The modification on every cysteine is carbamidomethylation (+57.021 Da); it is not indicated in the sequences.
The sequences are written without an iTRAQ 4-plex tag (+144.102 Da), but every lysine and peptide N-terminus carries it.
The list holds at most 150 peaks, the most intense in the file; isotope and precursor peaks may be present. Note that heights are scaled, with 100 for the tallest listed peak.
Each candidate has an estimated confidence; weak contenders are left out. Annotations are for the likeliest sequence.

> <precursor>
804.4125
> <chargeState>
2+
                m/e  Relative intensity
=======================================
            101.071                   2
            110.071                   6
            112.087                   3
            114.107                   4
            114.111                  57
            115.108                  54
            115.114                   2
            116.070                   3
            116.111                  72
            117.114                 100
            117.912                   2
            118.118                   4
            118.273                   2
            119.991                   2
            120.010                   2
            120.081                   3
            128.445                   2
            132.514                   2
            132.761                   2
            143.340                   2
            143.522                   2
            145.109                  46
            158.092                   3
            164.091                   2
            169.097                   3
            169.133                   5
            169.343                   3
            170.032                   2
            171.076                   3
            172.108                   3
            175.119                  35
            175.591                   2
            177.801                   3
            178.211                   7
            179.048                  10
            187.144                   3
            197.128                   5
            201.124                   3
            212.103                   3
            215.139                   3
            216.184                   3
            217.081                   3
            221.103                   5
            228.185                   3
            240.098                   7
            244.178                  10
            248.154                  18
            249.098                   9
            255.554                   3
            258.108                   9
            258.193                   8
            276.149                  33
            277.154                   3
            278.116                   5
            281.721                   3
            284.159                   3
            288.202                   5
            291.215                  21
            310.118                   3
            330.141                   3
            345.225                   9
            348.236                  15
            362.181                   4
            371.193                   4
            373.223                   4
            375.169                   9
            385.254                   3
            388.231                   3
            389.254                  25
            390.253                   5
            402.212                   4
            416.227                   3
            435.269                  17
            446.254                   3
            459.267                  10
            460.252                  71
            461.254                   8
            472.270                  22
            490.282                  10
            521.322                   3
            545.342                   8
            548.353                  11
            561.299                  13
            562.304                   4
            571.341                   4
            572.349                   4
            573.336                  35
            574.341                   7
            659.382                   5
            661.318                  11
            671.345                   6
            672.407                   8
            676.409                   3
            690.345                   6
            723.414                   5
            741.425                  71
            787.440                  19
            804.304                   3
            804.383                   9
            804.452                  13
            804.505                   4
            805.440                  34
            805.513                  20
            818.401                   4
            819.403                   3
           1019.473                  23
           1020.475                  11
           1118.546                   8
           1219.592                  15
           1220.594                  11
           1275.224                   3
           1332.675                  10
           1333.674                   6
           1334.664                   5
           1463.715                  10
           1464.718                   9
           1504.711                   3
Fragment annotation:
- 175.12: y1 +R
- 288.20: y2 +I
- 389.25: y3 +T
- 561.30: y5 +GD
- 690.35: y6 +E
- 818.40: y7 +Q
- 1019.47: y9 +SN
- 1118.55: y10 +V
- 1332.68: y12 +IT
- 276.15: b1 +M
- 490.28: b3 +IT
- 1219.59: b10
- 158.09: y1-17
- 472.27: b3-18
- 571.34: b4-18
- 248.15: a1
- 330.14: internal-SNQ
- 101.07: imm Q
- 112.09: imm R-17
- 145.11: intact tag
- 114.11: reporter
- 114.11: reporter
- 115.11: reporter
- 115.11: reporter
- 116.11: reporter
- 117.11: reporter
- 118.12: reporter isotope
- 277.15: b1 isotope
- 562.30: y5 isotope
- 819.40: y7 isotope
- 1020.48: y9 isotope
- 1220.59: b10 isotope
- 1333.67: y12 isotope
Best match: MITVSNQEGDTIR, secure
Elemental formula: C63[13C]3H114N19[15N]O24S
Mass error: -0.1 ppm
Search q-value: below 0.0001
Protein match: WD repeat-containing protein 19 (Wdr19, Q3UGF1)
Residues: 161-173
Protein's organism: Mus musculus
Precursor neutral mass: 1606.810 Da

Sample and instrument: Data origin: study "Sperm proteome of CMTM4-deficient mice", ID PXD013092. Sampled organism(s): Mus musculus. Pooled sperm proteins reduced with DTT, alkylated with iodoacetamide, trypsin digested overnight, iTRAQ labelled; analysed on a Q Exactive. Sample details: material: sperm; itraq mix: Cmtm4 knockout and wild type. The proteins had been digested by trypsin. These spectra were measured on Q Exactive.